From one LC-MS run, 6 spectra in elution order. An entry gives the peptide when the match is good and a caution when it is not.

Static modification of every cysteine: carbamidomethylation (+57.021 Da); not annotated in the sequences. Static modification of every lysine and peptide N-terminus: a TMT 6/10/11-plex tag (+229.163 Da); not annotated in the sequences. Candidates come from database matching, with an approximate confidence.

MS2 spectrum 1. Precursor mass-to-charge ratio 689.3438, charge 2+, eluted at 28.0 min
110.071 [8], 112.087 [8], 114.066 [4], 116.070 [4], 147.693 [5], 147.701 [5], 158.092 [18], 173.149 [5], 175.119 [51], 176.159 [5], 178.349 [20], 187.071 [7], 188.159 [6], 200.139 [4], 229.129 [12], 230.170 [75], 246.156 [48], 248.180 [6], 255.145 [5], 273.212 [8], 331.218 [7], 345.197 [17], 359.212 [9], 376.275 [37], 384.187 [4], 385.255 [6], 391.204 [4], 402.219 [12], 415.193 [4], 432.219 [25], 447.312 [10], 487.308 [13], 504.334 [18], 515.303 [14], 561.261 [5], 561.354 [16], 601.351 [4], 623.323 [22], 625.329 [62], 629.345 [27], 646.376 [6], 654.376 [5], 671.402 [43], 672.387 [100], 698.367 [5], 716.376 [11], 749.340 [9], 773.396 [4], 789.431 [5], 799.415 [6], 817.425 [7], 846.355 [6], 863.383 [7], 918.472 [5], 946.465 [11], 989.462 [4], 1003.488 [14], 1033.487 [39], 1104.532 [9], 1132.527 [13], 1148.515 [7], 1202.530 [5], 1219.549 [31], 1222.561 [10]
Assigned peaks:
mz,ion
175.119,y1
246.156,y2
432.219,y4
561.261,y5
749.340,y7
863.383,y8
1033.487,y10
345.197,b1
402.219,b2
515.303,b3
629.345,b4
716.376,b5
817.425,b6
946.465,b7
1003.488,b8
1132.527,b9
158.092,y1-NH3
229.129,y2-NH3
415.193,y4-NH3
846.355,y8-NH3
698.367,b5-H2O
799.415,b6-H2O
487.308,a3
601.351,a4
789.431,a6
918.472,a7
1104.532,a9
112.087,immonium R-NH3
230.170,tag ion
Assignment: N[+0.9840]GLNSTEGEAR (confident)
Theoretical neutral mass: 1376.6735 Da | Share of listed intensity explained: 49% | Protein: BTB/POZ domain-containing protein KCTD3 (KCTD3, Q9Y597) | Precursor neutral mass: 1376.673 Da | Order not shown by the fragments: none

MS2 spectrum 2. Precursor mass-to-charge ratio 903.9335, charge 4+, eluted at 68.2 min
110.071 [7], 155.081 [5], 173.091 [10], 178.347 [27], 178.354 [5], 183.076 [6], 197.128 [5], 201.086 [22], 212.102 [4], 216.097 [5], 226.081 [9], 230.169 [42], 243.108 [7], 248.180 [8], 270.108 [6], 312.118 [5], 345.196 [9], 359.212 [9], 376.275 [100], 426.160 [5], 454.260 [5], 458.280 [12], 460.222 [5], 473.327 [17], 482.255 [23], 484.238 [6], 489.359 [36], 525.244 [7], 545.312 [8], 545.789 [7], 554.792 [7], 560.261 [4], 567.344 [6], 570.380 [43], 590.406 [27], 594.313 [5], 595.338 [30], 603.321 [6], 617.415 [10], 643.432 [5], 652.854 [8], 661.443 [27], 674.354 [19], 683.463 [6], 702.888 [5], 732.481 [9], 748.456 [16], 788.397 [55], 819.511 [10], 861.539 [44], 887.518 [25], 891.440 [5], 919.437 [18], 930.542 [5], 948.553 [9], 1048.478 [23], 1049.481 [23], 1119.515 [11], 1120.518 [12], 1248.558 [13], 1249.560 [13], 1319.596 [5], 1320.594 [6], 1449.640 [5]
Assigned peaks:
mz,ion
376.275,y1
489.359,y2
590.406,y3
661.443,y4
732.481,y5
819.511,y6
948.553,y7
359.212,b1
458.280,b2
545.312,b3
674.354,b4
788.397,b5
919.437,b6
1048.478,b7
1119.515,b8
1248.558,b9
1319.596,b10
643.432,y4-H2O
930.542,y7-H2O
891.440,a6
155.081,int(TA-H2O)
173.091,int(TA)
183.076,int(EA-H2O)
201.086,int(EA)
216.097,int(SQ)
243.108,int(NQ)
230.169,tag ion
1049.481,b7 13C
1120.518,b8 13C
1249.560,b9 13C
1320.594,b10 13C
Assignment: EVSENMEAEAENQAESQTAEGTVESAATIK via the M+1 peak (possible) or EVSENMEAEAEN[+0.9840]QAESQTAEGTVESAATIK (unlikely) or EVSENMEAEAENQ[+0.9840]AESQTAEGTVESAATIK (unlikely) or EVSENMEAEAENQAESQ[+0.9840]TAEGTVESAATIK (unlikely)
Protein: Nuclear autoantigenic sperm protein (Nasp, Q99MD9) | Precursor neutral mass: 3611.705 Da (M+1 peak)

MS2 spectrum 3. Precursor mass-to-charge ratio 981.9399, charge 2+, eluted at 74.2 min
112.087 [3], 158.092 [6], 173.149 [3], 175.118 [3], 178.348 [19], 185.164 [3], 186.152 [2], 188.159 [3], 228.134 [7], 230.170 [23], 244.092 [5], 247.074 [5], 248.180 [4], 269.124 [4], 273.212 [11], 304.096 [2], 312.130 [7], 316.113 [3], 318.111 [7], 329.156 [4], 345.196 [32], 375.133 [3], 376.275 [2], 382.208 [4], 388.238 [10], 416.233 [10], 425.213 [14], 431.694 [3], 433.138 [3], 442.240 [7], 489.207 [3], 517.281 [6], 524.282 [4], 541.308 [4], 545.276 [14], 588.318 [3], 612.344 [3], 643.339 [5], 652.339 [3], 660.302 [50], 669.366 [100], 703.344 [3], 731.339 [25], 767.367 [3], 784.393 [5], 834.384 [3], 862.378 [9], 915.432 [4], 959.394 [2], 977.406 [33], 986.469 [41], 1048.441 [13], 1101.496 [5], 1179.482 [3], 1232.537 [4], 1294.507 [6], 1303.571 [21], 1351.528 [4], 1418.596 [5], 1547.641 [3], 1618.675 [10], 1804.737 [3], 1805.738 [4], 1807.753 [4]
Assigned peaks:
mz,ion
175.118,y1
329.156,y3
442.240,y4
541.308,y5
612.344,y6
669.366,y7
784.393,y8
915.432,y9
986.469,y10
1101.496,y11
1232.537,y12
1303.571,y13
1418.596,y14
1547.641,y15
1618.675,y16
345.196,b1
416.233,b2
545.276,b3
660.302,b4
731.339,b5
862.378,b6
977.406,b7
1048.441,b8
1179.482,b9
1294.507,b10
1351.528,b11
158.092,y1-NH3
312.130,y3-NH3
425.213,y4-NH3
524.282,y5-NH3
652.339,y7-NH3
767.367,y8-NH3
959.394,b7-H2O
388.238,a2
517.281,a3
703.344,a5
834.384,a6
228.134,int(GAV)
244.092,int(DGA)
247.074,int(MD)
304.096,int(MDG)
316.113,int(AED)
318.111,int(DAM)
375.133,int(AMDG)
433.138,int(DAMD)
112.087,immonium R-NH3
230.170,tag ion
Assignment: DAEDAMDAMDGAVLD[-18.0106]GR (probable)
Theoretical neutral mass: 1961.8662 Da | Share of listed intensity explained: 87% | Precursor neutral mass: 1961.865 Da | Order not shown by the fragments: D15-G16

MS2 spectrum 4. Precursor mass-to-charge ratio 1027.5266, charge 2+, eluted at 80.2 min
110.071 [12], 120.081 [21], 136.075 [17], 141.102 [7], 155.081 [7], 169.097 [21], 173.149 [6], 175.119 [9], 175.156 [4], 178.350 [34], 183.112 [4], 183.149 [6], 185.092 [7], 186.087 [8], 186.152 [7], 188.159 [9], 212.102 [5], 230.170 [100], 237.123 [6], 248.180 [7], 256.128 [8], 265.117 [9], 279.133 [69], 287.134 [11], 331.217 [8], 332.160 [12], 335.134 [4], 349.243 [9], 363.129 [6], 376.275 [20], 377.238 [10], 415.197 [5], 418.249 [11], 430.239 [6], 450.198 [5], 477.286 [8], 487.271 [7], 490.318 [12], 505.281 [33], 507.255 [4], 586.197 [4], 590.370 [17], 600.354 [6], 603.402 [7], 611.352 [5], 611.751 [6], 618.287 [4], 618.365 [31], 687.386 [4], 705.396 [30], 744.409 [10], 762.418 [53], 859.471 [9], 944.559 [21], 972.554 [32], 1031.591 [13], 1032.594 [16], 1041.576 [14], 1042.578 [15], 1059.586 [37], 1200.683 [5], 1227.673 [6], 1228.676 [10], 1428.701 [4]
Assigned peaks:
mz,ion
279.133,y2
331.217,b1
418.249,b2
505.281,b3
618.365,b4
705.396,b5
762.418,b6
859.471,b7
972.554,b8
1059.586,b9
1227.673,b11
487.271,b3-H2O
600.354,b4-H2O
687.386,b5-H2O
744.409,b6-H2O
1041.576,b9-H2O
477.286,a3
590.370,a4
944.559,a8
1031.591,a9
141.102,int(PA-CO)
155.081,int(GP)
169.097,int(PA)
185.092,int(SP)
186.087,int(GQ)
237.123,int(YT-CO)
256.128,int(SPA)
265.117,int(YT)
287.134,int(TGQ)
332.160,int(PAY)
450.198,int(YTGQ)
618.287,int(PAYTGQ)
136.075,immonium Y
230.170,tag ion
1032.594,a9 13C
1042.578,b9-H2O 13C
Assignment: TSSISGPLSPAYTGQVPY (probable)
Theoretical neutral mass: 2053.0571 Da | Share of listed intensity explained: 74% | Precursor neutral mass: 2053.039 Da | Order not shown by the fragments: P10-A11, Y12-V16, P17-Y18

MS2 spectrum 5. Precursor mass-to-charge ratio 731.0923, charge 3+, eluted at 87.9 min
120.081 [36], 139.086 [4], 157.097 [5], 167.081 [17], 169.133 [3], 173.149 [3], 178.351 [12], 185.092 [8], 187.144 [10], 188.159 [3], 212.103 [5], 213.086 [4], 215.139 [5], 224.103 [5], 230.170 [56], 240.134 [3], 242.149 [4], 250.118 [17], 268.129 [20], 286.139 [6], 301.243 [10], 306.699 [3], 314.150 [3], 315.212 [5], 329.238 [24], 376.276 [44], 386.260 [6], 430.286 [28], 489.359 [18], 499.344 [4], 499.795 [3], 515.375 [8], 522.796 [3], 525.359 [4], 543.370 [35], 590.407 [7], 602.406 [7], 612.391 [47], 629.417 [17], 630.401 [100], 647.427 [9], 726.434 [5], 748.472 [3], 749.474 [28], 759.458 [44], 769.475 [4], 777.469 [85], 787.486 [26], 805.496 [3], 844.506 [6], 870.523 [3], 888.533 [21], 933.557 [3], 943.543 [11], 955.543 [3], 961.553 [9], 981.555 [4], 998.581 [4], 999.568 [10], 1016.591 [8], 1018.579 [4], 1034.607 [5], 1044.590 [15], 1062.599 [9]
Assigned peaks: -
Assignment: no peptide assigned
Precursor neutral mass: 2190.255 Da

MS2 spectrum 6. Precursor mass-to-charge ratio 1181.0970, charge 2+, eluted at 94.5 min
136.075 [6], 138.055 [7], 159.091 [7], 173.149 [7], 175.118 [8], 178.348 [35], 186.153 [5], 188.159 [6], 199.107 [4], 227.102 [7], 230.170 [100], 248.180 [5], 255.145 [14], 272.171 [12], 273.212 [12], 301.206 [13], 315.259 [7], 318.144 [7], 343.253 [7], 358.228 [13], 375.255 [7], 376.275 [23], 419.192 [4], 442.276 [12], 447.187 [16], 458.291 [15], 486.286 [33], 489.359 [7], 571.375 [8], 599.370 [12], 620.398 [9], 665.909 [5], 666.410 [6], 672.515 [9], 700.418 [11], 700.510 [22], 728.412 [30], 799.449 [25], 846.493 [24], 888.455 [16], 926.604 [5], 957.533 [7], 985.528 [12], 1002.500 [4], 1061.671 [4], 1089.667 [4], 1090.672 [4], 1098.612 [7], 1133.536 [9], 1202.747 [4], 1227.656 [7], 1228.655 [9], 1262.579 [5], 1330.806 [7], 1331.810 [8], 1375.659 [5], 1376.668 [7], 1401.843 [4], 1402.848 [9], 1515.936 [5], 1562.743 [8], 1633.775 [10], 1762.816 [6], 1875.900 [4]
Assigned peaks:
mz,ion
175.118,y1
272.171,y2
442.276,y4
888.455,y8
1002.500,y9
1133.536,y10
1262.579,y11
1375.659,y12
301.206,b1
358.228,b2
486.286,b3
599.370,b4
728.412,b5
799.449,b6
985.528,b7
1098.612,b8
1227.656,b9
255.145,y2-NH3
273.212,a1
458.291,a3
571.375,a4
700.418,a5
957.533,a7
318.144,int(PGY)
447.187,int(PGYE)
136.075,immonium Y
159.091,immonium W
230.170,tag ion
1228.655,b9 13C
1376.668,y12 13C
Assignment: AGQLEAWLEMNPGYEVAPR via the M+1 peak (confident)
Theoretical neutral mass: 2359.1834 Da | Share of listed intensity explained: 60% | Precursor neutral mass: 2360.179 Da (M+1 peak) | Order not shown by the fragments: P12-E15, V16-A17

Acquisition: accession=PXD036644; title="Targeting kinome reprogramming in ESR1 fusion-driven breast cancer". Species listed for the study: Homo sapiens and Mus musculus. Cryo-pulverized tumors lysed in 8M urea, LysC/trypsin digested, TMT11 labelled, high-pH RP fractionated (96 to 25 fractions); Fe-NTA phosphopeptide enrichment; Easy-nLC 1200 with Orbitrap Fusion Lumos, HCD. Sample details: material: patient-derived xenograft tumor; clinical group: ER-positive breast cancer; fraction: 04. The proteins were cleaved with trypsin. MS/MS fragmentation: HCD.